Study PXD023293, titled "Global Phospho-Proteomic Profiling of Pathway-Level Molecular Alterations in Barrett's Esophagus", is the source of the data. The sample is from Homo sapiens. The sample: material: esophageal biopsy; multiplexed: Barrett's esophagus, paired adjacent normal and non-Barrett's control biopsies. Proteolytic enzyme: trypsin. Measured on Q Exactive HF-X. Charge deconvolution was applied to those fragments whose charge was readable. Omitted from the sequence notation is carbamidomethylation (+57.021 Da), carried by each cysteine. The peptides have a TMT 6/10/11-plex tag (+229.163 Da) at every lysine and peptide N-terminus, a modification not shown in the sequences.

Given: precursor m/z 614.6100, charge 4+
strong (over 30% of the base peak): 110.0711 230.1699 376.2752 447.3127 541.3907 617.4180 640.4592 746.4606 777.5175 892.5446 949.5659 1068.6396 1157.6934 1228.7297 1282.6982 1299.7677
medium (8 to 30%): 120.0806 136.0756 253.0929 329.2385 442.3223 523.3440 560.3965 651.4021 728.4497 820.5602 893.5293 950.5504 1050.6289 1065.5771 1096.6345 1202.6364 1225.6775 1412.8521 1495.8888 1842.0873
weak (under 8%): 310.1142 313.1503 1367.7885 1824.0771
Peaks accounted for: immonium F (120.0806), immonium Y (136.0756), whole tag (230.1699), y1 (376.2752), y2 (523.3440), y3 (651.4021), b6 (1157.6934), b7 (1228.7297), b8 (1299.7677), b9 (1412.8521), b10-18 (1495.8888)
Best candidate: EKVVQDAALTYQQFK (confidence 0.99)
Formula: C104[13C]12H186N23[15N]3O31
Calculated mass: 2454.4091 Da
Precursor error: +0.7 ppm
Backbone bonds with an ion: 7 of 14
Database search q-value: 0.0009
From protein: Envoplakin (EVPL, Q92817)
Position in protein: 742-756
Organism: Homo sapiens
Residues whose order the peaks leave open: E1-D6, T10-Q12